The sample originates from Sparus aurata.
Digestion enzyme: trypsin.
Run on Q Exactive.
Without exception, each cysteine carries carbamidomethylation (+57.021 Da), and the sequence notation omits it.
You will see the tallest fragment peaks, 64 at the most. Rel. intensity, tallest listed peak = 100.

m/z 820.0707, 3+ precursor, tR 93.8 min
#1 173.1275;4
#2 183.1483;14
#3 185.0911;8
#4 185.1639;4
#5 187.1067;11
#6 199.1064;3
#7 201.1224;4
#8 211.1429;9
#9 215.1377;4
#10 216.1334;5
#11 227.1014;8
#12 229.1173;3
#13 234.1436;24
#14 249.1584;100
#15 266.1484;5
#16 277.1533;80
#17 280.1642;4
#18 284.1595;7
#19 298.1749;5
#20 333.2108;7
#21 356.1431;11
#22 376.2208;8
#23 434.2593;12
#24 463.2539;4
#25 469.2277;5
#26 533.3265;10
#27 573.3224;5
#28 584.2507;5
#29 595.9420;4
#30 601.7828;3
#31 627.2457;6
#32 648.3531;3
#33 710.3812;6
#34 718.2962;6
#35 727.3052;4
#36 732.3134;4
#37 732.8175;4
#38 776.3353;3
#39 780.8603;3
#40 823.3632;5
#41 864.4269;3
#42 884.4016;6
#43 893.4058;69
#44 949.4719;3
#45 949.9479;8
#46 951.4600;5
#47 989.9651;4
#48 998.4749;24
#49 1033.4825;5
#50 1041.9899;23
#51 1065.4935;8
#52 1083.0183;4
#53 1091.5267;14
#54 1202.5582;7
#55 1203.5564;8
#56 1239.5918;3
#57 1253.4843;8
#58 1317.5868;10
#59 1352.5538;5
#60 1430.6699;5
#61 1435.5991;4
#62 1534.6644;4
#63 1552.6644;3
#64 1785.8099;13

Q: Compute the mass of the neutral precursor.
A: The value is 2457.190 Da, the product of (m/z − 1.00728) and 3.

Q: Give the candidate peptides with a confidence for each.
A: YLVSPLPEEIDHNSSEDVTVSK
Chance of being right: 99%

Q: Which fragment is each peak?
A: int. VT-CO 173.1275; int. PL-CO 183.1483; int. SP 185.0911; int. VS 187.1067; int. PE-CO 199.1064; int. VT 201.1224; int. PL 211.1429; y2-H2O 216.1334; int. PE 227.1014; int. ID 229.1173; y2 234.1436; a2 249.1584; int. VSP-H2O 266.1484; b2 277.1533; int. SPL-H2O 280.1642; int. VSP 284.1595; int. SPL 298.1749; y3 333.2108; int. PEE 356.1431; b3 376.2208; y4 434.2593; b4 463.2539; int. LPEE 469.2277; y5 533.3265; int. PEEID 584.2507; y11^2 601.7828; y6 648.3531; y8 864.4269; y16-H2O^2 884.4016; y16^2 893.4058; y17^2 949.9479; y9 951.4600; y18-NH3^2 989.9651; y18^2 998.4749; y19-NH3^2 1033.4825; y19^2 1041.9899; y10 1065.4935; y20-NH3^2 1083.0183; y20^2 1091.5267; y11 1202.5582; y11 iso1 1203.5564; y12 1317.5868; y13 1430.6699; y16 1785.8099

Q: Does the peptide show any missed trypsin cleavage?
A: No site was missed.

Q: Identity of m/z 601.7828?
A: At m/z 601.7828 the ion is y11^2, which denotes the last 11 residues (HNSSEDVTVSK), charge 2+.